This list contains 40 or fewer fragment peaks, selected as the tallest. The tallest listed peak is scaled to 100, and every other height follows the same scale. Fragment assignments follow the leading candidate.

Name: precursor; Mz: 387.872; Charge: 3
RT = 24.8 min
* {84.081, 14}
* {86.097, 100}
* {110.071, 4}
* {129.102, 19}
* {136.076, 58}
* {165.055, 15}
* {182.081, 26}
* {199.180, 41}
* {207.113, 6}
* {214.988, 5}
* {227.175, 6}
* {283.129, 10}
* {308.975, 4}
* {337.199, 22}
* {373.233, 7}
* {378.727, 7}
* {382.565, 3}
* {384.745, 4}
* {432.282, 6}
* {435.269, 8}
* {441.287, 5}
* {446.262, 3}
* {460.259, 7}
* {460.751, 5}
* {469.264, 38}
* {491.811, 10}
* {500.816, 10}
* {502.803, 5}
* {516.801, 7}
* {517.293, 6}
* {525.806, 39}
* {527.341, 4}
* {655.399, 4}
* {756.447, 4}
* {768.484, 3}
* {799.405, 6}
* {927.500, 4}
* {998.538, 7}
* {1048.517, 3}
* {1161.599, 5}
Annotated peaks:
84.081,imm. K-NH3
86.097,imm. L/I
110.071,imm. H
136.076,imm. Y
207.113,a2
799.405,y7
927.500,y8
998.538,y9
1161.599,p
Match: YAKEASRHSL
Conf.: very likely
Molecular formula: C50H80N16O16
Protein match: Endosome-associated-trafficking regulator 1 (ENTR1, Q96C92)
Residues the ladder does not order: E4-L10

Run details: Species listed for the study: Homo sapiens and Human immunodeficiency virus 1. The sample: strain: CD4.221-C*12:02; material: B lymphoblastoid cells; treatment: HIV-1 NL4-3 PolV472A infection; genotype: virus Pol V472A mutant; time: 3 days post infection; extract: HLA class I peptides (W6/32 immunoprecipitation); fraction: odd fraction pool. The peptides under study were measured in the absence of a protease digestion step. Mass spectrometer: Q Exactive HF.